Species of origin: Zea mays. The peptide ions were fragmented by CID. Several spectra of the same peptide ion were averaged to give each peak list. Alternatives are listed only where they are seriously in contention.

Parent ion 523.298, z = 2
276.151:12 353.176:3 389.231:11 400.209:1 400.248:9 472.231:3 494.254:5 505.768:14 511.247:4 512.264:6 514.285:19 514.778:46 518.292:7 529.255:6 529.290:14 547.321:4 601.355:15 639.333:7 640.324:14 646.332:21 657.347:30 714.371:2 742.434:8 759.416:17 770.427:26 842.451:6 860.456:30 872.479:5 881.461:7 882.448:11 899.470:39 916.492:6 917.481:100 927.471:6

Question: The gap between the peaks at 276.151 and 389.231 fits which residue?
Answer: A residue mass of 113.084, that of leucine or isoleucine (L/I), matches the observed gap of 113.080.

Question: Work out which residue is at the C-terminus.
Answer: Lysine, K.

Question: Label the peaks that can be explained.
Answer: 276.15 [y2+ +EK]; 389.23 [y3+ +L]; 646.33 [y5+ +EQ]; 759.42 [y6+ +L]; 860.46 [y7+ +T]; 917.48 [y8+ +G]; 400.25 [b4+]; 529.29 [b5+ +E]; 657.35 [b6+ +Q]; 770.43 [b7+ +L]; 899.47 [b8+ +E]; 842.45 [y7-H2O+]; 512.26 [b5-NH3+]; 639.33 [b6-H2O+]; 640.32 [b6-NH3+]; 881.46 [b8-H2O+]; 882.45 [b8-NH3+]; 742.43 [a7+]; 514.29 [prec-H2O++]; 514.78 [prec-NH3++]; 472.23 [int. TLEQ]

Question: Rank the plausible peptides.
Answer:
1. KGTLEQLEK (prob. 0.99)

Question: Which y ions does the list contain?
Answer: y2, y3, y5, y6, y7 and y8.

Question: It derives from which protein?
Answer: ATP synthase subunit b, chloroplastic (atpF, P48186), residues 72 to 80.

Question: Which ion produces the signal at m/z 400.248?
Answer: Ion: b4+. m/z: 400.248. Corresponds to the first 4 residues (KGTL), charge 1+.

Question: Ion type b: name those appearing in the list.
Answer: b4, b5, b6, b7 and b8.